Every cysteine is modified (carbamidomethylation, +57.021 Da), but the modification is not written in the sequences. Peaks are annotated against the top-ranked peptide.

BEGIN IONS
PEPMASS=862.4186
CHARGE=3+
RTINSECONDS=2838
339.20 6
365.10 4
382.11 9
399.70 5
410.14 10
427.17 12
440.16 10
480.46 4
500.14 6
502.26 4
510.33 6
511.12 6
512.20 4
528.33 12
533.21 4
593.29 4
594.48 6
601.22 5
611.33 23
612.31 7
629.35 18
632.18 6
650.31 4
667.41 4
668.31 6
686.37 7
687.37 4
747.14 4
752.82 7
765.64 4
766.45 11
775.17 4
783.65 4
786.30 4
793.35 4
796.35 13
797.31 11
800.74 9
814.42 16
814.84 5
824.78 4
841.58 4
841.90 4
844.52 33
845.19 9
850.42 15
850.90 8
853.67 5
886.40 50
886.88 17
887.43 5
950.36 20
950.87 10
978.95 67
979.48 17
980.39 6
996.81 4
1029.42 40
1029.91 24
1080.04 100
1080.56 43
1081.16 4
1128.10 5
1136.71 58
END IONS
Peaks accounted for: 410.14: b5-NH3 | 427.17: b5 | 510.33: b6-H2O | 528.33: b6 | 611.33: b7-H2O or y5-NH3 | 629.35: b7 | 667.41: y6-H2O | 686.37: b8 | 752.82: y15++ | 796.35: b9-H2O or y7-H2O | 800.74: y24+++ | 814.42: y7 or b9 | 850.90: b19++ | 886.40: y18++ or b20++ | 950.36: y19++ | 978.95: y20++ | 1029.42: y21++ | 1080.04: y22++ | 1136.71: y23++
What it could be:
* GGAQLTTGQPAVSTGSTGEAEGERPAR	good, 90%
Mass error: -5.3 ppm
Matched intensity: 57%
Bond coverage: 8 of 26
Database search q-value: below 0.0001
Species: Prymnesium parvum
Measured neutral mass: 2584.234 Da

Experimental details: Organism of origin: Prymnesium parvum. Conditions of this sample: strain: 12B1; material: lyophilized cell pellet; extract: tryptic peptides (urea/SDS lysate). Digested with trypsin. MS instrument: Orbitrap Fusion | fragmentation: CID. MS2 resolution: low (0.5 m/z tolerance).